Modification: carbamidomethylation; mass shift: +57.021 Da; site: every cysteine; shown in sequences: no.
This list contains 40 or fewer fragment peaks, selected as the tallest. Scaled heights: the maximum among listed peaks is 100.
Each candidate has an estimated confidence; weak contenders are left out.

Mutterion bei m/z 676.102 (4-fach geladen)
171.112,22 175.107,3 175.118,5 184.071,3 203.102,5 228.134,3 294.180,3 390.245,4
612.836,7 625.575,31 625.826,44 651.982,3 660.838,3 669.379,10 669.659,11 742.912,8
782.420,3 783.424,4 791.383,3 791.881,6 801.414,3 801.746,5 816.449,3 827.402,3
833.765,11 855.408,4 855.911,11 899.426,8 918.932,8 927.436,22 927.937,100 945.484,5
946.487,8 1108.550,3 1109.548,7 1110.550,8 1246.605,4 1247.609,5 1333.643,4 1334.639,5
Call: TTPPVLDSDGSFFLYSRLTVDKSR
Posterior probability: 90%
Theoretical neutral mass: 2700.3759 Da; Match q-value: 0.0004; Measured neutral mass: 2700.379 Da; Residues whose order the peaks leave open: P4-S11, Y15-D21, K22-S23
Peak identities:
mz,ion
175.107,a(2)
175.118,y(1)
203.102,b(2)
390.245,y(3)
612.836,y(10)++
625.575,y(22)++++
625.826,y(22)++++ isotope
669.379,y(11)++
742.912,y(12)++
801.414,y(21)+++
801.746,y(21)+++ isotope
816.449,y(13)++
833.765,y(22)+++
Further peaks fit a co-eluting peptide: AVGSGATFSHYYYMILSR [z=3] - b(2) 171.112, b(3) 228.134, y(6) 782.420, y(7) 945.484, y(8) 1108.550

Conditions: The sample: material: plasma. For digestion, trypsin was used. Fragmentation = HCD.